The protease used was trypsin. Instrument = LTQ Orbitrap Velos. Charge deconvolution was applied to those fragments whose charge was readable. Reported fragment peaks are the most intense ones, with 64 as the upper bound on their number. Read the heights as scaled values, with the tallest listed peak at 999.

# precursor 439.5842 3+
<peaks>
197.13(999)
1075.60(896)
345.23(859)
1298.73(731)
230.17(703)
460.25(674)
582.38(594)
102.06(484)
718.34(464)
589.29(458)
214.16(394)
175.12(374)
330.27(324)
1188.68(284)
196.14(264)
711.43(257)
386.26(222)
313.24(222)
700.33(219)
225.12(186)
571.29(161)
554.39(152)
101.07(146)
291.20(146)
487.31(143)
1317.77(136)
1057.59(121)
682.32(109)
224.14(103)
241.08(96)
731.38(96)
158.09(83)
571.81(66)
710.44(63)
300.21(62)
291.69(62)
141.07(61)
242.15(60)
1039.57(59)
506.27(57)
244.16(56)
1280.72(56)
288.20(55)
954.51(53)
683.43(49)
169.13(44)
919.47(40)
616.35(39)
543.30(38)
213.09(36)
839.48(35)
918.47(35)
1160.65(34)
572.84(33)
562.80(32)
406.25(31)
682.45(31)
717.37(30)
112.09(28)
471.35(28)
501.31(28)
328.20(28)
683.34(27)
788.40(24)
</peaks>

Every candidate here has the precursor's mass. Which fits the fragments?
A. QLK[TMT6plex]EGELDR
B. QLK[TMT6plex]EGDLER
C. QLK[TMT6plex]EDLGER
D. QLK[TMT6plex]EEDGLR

QLK[TMT6plex]EEDGLR, labeled D.

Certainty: 99%
Peak labels:
101.07: a_1+
102.06: imm E
112.09: imm R-NH3
158.09: y_1-NH3+
175.12: y_1+
214.16: a_2+
224.14: b_2-H2O+
225.12: b_2-NH3+
230.17: cleaved tag
242.15: b_2+
288.20: y_2+
291.20: b_3-H2O++
291.69: b_3-NH3++
300.21: b_3++
328.20: y_3-NH3+
345.23: y_3+
460.25: y_4+
471.35: internal LK[TMT6plex]
487.31: internal K[TMT6plex]E
506.27: b_7-H2O++
571.29: y_5-H2O+
582.38: b_3-NH3+
589.29: y_5+
616.35: internal K[TMT6plex]EE
700.33: y_6-H2O+
710.44: b_4-H2O+
711.43: b_4-NH3+
718.34: y_6+
731.38: internal K[TMT6plex]EED
839.48: b_5-H2O+
954.51: b_6-H2O+
1057.59: y_7-H2O+
1075.60: y_7+
1188.68: y_8+